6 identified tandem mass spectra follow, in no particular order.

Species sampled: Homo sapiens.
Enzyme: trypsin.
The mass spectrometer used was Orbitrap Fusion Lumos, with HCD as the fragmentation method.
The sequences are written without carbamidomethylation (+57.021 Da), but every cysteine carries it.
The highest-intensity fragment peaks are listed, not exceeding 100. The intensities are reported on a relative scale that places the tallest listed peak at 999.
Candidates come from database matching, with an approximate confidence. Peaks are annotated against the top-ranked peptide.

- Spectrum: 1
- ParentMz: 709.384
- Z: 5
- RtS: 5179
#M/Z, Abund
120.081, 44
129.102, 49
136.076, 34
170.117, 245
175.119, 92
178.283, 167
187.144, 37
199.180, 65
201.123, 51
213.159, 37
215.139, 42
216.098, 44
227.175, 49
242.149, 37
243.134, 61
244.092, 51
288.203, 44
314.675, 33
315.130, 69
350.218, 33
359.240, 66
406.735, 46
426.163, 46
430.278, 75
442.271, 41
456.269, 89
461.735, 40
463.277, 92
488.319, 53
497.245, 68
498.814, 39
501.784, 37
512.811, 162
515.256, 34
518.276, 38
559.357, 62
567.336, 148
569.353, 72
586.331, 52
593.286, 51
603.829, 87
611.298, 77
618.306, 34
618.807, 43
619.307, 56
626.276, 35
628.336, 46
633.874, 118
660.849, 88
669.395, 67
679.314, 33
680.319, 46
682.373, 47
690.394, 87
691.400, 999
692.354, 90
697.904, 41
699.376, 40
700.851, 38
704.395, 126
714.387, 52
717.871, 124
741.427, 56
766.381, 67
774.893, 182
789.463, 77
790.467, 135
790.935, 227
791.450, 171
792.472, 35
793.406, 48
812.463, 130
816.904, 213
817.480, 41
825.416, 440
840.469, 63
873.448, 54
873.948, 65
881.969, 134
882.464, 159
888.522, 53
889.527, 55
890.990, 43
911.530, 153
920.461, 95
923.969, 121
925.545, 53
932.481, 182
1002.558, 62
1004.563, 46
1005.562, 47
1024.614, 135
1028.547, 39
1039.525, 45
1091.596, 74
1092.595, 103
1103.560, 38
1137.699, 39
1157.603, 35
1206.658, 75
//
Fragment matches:
175.119: y1 +R
288.203: y2 +L
359.240: y3 +A
430.278: y4 +A
567.336: y5 +H
704.395: y6 +H
817.480: y7 +L
888.522: y8 +A
1002.558: y9 +N
501.784: y9++
1206.658: y11 +GF
603.829: y11++
660.849: y12++ +N
717.871: y13++ +N
774.893: y14++ +N
825.416: y15++ +T
932.481: y17++ +TI
1039.525: y19++ +DV
1103.560: y21++ +GA
515.256: b4
628.336: b5 +I
314.675: b5++
741.427: b6 +L
812.463: b7 +A
406.735: b7++
911.530: b8 +V
456.269: b8++
1024.614: b9 +L
512.811: b9++
1137.699: b10 +L
569.353: b10++
633.874: b11++ +E
669.395: b12++ +A
697.904: b13++ +G
790.935: b15++ +AD
840.469: b16++ +V
890.990: b17++ +T
766.381: y14-NH3++
816.904: y15-NH3++
873.448: y16-NH3++
923.969: y17-NH3++
497.245: b4-H2O
187.144: internal-TI-CO
199.180: internal-IL-CO
201.123: internal-VT
213.159: internal-VL
215.139: internal-TI
216.098: internal-TN
227.175: internal-IL
243.134: internal-LE
244.092: internal-GAD
315.130: internal-AGAD
120.081: immonium F
873.948: y16-NH3++ M+1
889.527: y8 M+1
Interpretation: KRDDILAVLLEAGADVTITNNNGFNALHHAALR (confidence 0.99)
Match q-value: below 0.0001 | Protein match: E3 ubiquitin-protein ligase MIB1 (MIB1, Q86YT6) | Stretches of unproven order: K1-D4, G23-F24

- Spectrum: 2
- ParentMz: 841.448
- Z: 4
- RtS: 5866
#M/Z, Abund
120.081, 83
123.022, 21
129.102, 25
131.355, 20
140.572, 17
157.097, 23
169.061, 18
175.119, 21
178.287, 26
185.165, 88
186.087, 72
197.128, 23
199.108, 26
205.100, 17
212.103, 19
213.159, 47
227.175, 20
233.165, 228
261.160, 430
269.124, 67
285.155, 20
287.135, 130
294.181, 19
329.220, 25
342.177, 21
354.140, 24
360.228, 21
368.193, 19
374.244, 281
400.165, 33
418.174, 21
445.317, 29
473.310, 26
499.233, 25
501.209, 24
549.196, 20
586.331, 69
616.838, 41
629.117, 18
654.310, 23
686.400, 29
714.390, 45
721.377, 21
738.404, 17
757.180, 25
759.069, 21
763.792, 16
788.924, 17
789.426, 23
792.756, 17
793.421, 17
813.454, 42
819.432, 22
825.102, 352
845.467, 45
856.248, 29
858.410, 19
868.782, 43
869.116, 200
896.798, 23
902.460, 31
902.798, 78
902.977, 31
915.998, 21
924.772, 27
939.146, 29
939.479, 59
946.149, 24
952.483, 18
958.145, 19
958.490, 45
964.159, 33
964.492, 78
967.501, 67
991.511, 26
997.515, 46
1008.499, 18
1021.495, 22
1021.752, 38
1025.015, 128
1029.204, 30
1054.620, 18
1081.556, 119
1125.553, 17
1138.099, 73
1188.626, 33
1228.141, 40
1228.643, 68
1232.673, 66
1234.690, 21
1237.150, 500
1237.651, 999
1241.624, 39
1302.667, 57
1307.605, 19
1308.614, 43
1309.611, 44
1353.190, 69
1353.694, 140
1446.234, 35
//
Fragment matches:
175.119: y1 +R
1232.673: y11
616.838: y11++
738.404: y13++ +KD
788.924: y14++ +T
845.467: y15++ +L
902.977: y16++ +D
967.501: y17++ +E
1025.015: y18++ +D
1081.556: y19++ +L
721.377: y19+++
1138.099: y20++ +L
759.069: y20+++
1188.626: y21++ +T
792.756: y21+++
1237.150: y22++ +P
825.102: y22+++
1302.667: y23++ +M
868.782: y23+++
1353.190: y24++ +T
902.460: y24+++
964.159: y26+++ +GQ
261.160: b2 +FL
374.244: b3 +L
473.310: b4 +V
958.490: y17-H2O++
1228.141: y22-H2O++
1228.643: y22-NH3++
233.165: a2
445.317: a4
129.102: internal-VG-CO
157.097: internal-VG
185.165: internal-LV-CO
186.087: internal-GQ
199.108: internal-PT
213.159: internal-LV
227.175: internal-LL
269.124: internal-GQT-H2O
285.155: internal-VGQ
287.135: internal-GQT
418.174: internal-GQTM
120.081: immonium F
789.426: y14++ M+1
902.798: y24+++ M+1
964.492: y26+++ M+1
1237.651: y22++ M+1
1353.694: y24++ M+1
Interpretation: FLLVGQTMPTLLDEDLTKDGIEALSSRPFR (confidence 0.99)
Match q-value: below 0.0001 | Protein match: Ubiquitin carboxyl-terminal hydrolase 24 (USP24, Q9UPU5) | Stretches of unproven order: F1-L2, G5-Q6, K18-D19, G20-F29

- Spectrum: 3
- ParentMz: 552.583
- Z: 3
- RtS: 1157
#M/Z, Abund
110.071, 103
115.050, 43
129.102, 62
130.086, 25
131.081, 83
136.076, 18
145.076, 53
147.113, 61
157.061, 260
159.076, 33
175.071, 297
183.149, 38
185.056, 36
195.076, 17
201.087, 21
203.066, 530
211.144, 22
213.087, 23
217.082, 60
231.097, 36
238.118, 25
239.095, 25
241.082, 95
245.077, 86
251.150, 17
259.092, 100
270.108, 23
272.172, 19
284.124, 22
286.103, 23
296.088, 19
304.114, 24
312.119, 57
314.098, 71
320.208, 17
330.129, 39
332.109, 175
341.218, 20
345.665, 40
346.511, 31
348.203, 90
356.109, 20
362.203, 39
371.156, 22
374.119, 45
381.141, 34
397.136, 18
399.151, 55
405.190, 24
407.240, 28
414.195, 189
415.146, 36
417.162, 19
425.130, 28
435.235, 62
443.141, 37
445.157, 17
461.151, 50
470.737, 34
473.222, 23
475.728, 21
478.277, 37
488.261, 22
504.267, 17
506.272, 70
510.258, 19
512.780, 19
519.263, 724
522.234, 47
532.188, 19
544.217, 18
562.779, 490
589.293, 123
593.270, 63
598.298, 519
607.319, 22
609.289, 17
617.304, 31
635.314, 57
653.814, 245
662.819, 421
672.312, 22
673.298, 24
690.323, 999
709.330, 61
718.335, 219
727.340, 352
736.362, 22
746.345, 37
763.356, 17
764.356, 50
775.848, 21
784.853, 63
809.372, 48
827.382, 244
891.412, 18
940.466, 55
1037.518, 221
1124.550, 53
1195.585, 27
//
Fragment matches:
147.113: y1 +K
362.203: y3 +SQ
522.234: y4 +C
593.270: y5 +A
690.323: y6 +P
345.665: y6++
827.382: y7 +H
414.195: y7++
940.466: y8 +L
470.737: y8++
1037.518: y9 +P
519.263: y9++
1124.550: y10 +S
562.779: y10++
1195.585: y11 +A
598.298: y11++
662.819: y12++ +E
727.340: y13++ +E
784.853: y14++ +D
203.066: b2 +SD
332.109: b3 +E
461.151: b4 +E
532.188: b5 +A
129.102: y1-H2O
130.086: y1-NH3
672.312: y6-H2O
673.298: y6-NH3
809.372: y7-H2O
405.190: y7-H2O++
510.258: y9-H2O++
589.293: y11-H2O++
653.814: y12-H2O++
718.335: y13-H2O++
775.848: y14-H2O++
185.056: b2-H2O
314.098: b3-H2O
443.141: b4-H2O
175.071: a2
304.114: a3
131.081: internal-AS-CO
159.076: internal-AS
183.149: internal-PL-CO
201.087: internal-EA
211.144: internal-PL
217.082: internal-DE-CO
231.097: internal-EE-CO
241.082: internal-EE-H2O
245.077: internal-DE
251.150: internal-LH
259.092: internal-EE
312.119: internal-EEA-H2O
330.129: internal-EEA
348.203: internal-PLH
356.109: internal-DEE-H2O
374.119: internal-DEE
417.162: internal-EEAS
435.235: internal-SPLH
445.157: internal-DEEA
544.217: internal-PACSQ
110.071: immonium H
Interpretation: SDEEASPLHPACSQK (confidence 0.99)
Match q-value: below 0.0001 | Protein match: Pleckstrin homology domain-containing family M member 2 (PLEKHM2, Q8IWE5) | Stretches of unproven order: S13-Q14

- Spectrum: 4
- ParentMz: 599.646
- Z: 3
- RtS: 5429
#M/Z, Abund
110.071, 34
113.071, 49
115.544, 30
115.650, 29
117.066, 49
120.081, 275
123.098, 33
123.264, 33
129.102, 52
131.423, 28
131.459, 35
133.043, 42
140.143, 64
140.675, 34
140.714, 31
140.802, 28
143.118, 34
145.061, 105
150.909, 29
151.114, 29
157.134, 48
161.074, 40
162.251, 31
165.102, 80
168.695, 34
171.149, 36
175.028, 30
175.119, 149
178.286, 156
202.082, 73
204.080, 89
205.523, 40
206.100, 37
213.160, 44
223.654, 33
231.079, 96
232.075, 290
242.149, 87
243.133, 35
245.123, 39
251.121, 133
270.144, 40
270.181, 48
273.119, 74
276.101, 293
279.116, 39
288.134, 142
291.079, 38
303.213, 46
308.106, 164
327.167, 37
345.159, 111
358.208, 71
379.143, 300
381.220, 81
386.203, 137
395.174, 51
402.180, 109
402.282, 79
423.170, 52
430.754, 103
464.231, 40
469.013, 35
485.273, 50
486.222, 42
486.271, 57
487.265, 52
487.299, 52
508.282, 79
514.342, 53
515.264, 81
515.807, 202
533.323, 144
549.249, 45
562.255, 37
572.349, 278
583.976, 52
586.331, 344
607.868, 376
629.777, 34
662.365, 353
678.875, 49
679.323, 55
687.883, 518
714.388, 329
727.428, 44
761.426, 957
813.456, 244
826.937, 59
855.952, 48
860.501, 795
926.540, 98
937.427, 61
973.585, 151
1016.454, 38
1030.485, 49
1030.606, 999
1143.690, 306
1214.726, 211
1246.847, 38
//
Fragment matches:
175.119: y1 +R
303.213: y2 +K
402.282: y3 +V
533.323: y4 +M
662.365: y5 +E
761.426: y6 +V
381.220: y6++
860.501: y7 +V
430.754: y7++
973.585: y8 +I
487.299: y8++
1030.606: y9 +G
515.807: y9++
1143.690: y10 +I
572.349: y10++
1214.726: y11 +A
607.868: y11++
687.883: y12++ +C
826.937: y14++ +MF
145.061: b2 +SG
276.101: b3 +M
423.170: b4 +F
937.427: b9
678.875: y12-H2O++
117.066: a2
395.174: a4
204.080: internal-CA-CO
213.160: internal-IV
232.075: internal-CA
242.149: internal-AIG
251.121: internal-MF-CO
270.181: internal-GIV
279.116: internal-MF
308.106: internal-FC
345.159: internal-CAI
379.143: internal-FCA
402.180: internal-CAIG
120.081: immonium F
133.043: immonium C(cam)
Interpretation: SGMFCAIGIVVEMVKR (confidence 0.99)
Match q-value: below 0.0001 | Protein match: Receptor-type tyrosine-protein phosphatase kappa (PTPRK, Q15262) | Stretches of unproven order: S1-G2

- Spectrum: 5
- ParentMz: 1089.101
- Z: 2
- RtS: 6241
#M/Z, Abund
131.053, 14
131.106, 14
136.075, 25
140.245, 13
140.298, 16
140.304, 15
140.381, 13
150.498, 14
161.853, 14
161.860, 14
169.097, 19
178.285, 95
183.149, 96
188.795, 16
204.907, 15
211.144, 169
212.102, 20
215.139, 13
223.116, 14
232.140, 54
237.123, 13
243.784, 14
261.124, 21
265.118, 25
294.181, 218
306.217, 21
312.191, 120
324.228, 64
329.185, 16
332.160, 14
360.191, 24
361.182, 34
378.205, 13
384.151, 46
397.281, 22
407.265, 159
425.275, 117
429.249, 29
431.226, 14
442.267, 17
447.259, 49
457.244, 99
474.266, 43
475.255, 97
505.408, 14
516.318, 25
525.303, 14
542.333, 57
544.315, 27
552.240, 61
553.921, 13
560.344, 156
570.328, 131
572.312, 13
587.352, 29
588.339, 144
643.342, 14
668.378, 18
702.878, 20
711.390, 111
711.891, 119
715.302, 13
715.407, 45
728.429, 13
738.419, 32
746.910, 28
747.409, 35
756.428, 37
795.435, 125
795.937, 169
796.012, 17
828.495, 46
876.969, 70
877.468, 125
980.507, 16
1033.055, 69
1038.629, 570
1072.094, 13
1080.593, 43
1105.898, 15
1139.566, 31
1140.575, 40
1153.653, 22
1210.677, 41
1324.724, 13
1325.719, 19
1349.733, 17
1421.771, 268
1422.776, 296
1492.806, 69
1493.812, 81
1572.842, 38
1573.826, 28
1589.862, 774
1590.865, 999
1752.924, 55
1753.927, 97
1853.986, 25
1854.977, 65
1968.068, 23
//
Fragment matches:
232.140: y2 +GR
361.182: y3 +E
474.266: y4 +L
587.352: y5 +L
715.407: y6 +Q
828.495: y7 +L
1038.629: y9 +PI
1153.653: y10 +D
1210.677: y11 +G
1324.724: y12 +N
1421.771: y13 +P
711.390: y13++
1492.806: y14 +A
746.910: y14++
1589.862: y15 +P
795.435: y15++
1752.924: y16 +Y
876.969: y16++
1853.986: y17 +T
211.144: b2 +LP
324.228: b3 +L
425.275: b4 +T
588.339: b5 +Y
756.428: b7 +PA
1139.566: b11
457.244: y4-NH3
702.878: y13-NH3++
306.217: b3-H2O
407.265: b4-H2O
570.328: b5-H2O
738.419: b7-H2O
1572.842: b15-H2O
1573.826: b15-NH3
183.149: a2
397.281: a4
560.344: a5
728.429: a7
1080.593: p-NH3++
169.097: internal-PA
212.102: internal-PN
215.139: internal-LT
237.123: internal-TY-CO
261.124: internal-YP
265.118: internal-TY
294.181: internal-PLT-H2O
312.191: internal-PLT
332.160: internal-YPA
360.191: internal-LTY-H2O
378.205: internal-LTY
384.151: internal-PNGD
475.255: internal-PLTY
552.240: internal-PAPNGD
643.342: internal-PLTYPA
136.075: immonium Y
711.891: y13++ M+1
747.409: y14++ M+1
795.937: y15++ M+1
877.468: y16++ M+1
1140.575: b11 M+1
1325.719: y12 M+1
1422.776: y13 M+1
1493.812: y14 M+1
1590.865: y15 M+1
1753.927: y16 M+1
Interpretation: LPLTYPAPNGDPILQLLEGR (confidence 0.99)
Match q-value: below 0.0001 | Protein match: Protein unc-13 homolog D (UNC13D, Q70J99) | Stretches of unproven order: L1-P2, P12-I13, G19-R20

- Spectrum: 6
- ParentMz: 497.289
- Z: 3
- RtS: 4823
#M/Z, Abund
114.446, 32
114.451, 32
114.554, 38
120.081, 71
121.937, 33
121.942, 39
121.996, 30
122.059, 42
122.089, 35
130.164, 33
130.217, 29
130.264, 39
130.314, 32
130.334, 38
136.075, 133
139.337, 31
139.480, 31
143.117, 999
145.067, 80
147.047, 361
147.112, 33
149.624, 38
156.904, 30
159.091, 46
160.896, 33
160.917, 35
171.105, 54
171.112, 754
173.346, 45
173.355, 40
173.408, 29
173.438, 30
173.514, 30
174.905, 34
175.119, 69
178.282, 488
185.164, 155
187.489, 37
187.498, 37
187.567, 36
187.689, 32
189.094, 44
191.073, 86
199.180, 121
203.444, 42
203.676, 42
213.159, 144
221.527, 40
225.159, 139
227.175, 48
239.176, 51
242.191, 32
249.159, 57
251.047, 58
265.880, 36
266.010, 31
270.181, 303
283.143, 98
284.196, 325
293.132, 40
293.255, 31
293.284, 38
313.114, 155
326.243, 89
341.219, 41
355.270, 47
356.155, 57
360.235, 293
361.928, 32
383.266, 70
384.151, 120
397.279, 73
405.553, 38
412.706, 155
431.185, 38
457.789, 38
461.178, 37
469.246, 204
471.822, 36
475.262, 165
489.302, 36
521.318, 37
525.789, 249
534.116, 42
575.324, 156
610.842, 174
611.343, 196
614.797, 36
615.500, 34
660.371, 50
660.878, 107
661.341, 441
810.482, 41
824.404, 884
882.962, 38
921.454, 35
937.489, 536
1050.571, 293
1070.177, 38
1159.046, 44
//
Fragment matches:
175.119: y1 +R
360.235: y3 +GK
475.262: y4 +D
661.341: y5 +W
824.404: y6 +Y
412.706: y6++
937.489: y7 +L
469.246: y7++
1050.571: y8 +L
525.789: y8++
575.324: y9++ +V
610.842: y10++ +A
660.371: y11++ +V
171.112: b2 +GL
270.181: b3 +V
341.219: b4 +A
143.117: a2
185.164: internal-LV-CO
199.180: internal-LL-CO
213.159: internal-LV
227.175: internal-LL
284.196: internal-LVA
326.243: internal-VLL
383.266: internal-LVAV
397.279: internal-AVLL
136.075: immonium Y
159.091: immonium W
611.343: y10++ M+1
Interpretation: GLVAVLLYWDGKR (confidence 0.99)
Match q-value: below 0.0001 | Protein match: Nuclear pore complex protein Nup205 (NUP205, Q92621) | Stretches of unproven order: G1-L2, G11-K12